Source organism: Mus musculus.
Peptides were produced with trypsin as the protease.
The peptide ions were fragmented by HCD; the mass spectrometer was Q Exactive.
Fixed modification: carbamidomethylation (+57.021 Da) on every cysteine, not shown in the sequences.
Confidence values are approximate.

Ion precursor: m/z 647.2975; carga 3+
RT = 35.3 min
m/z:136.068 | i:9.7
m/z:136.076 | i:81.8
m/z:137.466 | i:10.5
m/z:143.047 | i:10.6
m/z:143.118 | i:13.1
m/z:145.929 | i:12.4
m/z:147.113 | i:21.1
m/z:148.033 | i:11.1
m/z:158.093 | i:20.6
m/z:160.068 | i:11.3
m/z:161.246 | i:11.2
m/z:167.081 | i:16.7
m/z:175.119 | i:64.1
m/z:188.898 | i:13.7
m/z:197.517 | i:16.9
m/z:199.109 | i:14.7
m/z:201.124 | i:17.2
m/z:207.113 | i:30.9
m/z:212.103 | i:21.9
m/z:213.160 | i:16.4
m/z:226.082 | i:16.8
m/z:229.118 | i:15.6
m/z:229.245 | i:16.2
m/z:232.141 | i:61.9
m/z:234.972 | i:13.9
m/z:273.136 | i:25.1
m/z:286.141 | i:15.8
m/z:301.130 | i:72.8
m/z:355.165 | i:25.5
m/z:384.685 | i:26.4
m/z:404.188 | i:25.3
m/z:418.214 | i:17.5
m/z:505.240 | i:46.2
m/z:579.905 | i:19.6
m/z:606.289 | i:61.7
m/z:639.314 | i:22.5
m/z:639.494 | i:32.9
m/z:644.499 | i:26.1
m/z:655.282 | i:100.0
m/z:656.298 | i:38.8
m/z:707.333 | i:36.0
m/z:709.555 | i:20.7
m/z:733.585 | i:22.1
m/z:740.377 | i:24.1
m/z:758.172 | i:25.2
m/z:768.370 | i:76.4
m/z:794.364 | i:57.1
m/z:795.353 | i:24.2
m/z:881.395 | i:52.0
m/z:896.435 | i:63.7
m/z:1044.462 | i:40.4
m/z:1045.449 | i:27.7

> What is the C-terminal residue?
It is arginine (R).

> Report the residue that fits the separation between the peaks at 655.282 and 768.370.
With a residue mass of 113.084, leucine or isoleucine (L/I) matches the gap of 113.088.

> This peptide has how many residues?
Peptide length = 18 residues.

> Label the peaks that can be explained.
b6	655.28
imm(Y)	136.08
b7	768.37
b2	301.13
y1	175.12
b8	896.44
y2	232.14
y6	606.29
y8	794.36
y9	881.40
y5	505.24
y10	1044.46
y7	707.33
b7++	384.69
y4	404.19
a2	273.14
a7	740.38
y1-NH3	158.09

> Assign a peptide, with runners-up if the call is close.
HYPEAGIQYSSTTTGDGR (confidence 0.99)

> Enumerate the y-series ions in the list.
y1, y2, y4, y5, y6, y7, y8, y9 and y10.